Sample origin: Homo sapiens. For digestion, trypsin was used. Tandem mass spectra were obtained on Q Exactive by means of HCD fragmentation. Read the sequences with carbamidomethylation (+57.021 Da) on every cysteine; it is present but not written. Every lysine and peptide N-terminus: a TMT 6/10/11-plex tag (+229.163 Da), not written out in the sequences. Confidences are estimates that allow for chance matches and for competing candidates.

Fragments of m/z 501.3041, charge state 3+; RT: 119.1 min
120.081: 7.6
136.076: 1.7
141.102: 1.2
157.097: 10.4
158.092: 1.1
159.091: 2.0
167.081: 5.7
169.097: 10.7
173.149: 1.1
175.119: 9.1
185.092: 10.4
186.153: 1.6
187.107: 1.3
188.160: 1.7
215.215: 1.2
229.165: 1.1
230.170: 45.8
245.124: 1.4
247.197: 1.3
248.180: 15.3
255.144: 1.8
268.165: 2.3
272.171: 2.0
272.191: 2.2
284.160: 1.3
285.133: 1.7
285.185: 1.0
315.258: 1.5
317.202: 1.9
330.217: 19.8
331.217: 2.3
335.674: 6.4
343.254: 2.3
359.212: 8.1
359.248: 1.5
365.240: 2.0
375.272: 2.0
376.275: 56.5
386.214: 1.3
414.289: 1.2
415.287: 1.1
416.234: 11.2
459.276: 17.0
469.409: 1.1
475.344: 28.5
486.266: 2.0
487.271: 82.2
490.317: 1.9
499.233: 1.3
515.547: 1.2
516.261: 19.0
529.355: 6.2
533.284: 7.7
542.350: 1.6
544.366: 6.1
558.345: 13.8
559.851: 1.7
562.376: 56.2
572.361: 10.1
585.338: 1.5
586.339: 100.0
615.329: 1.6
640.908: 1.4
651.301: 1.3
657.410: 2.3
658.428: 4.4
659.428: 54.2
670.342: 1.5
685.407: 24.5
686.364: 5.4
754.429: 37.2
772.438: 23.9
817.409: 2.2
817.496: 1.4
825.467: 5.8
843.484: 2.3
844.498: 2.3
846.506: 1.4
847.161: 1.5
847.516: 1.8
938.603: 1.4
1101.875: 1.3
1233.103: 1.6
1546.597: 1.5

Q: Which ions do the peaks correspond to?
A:
  376.275 y1 +K
  475.344 y2 +V
  562.376 y3 +S
  659.428 y4 +P
  330.217 y4^2
  817.496 y6 +SA
  359.212 b1 +E
  416.234 b2 +G
  487.271 b3 +A
  586.339 b4 +V
  685.407 b5 +V
  772.438 b6 +S
  843.484 b7 +A
  359.248 y1-17
  544.366 y3-18
  754.429 b6-18
  825.467 b7-18
  331.217 a1
  459.276 a3
  558.345 a4
  657.410 a5
  141.102 internal-AP-28
  157.097 internal-PS-28
  167.081 internal-PS-18
  169.097 internal-AP
  185.092 internal-PS
  187.107 internal-VS
  284.160 internal-PSV
  230.170 tag ion

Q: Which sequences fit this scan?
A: {"EGAVVSAPSVK": "99%"}

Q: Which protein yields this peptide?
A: Protein scribble homolog (SCRIB, Q14160), residues 695 to 705.

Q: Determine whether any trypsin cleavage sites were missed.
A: No site was missed.

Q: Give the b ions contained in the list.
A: b1, b2, b3, b4, b5, b6 and b7.

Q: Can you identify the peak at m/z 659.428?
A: m/z 659.428 is labelled y4, which refers to the last 4 residues (PSVK), charge 1+.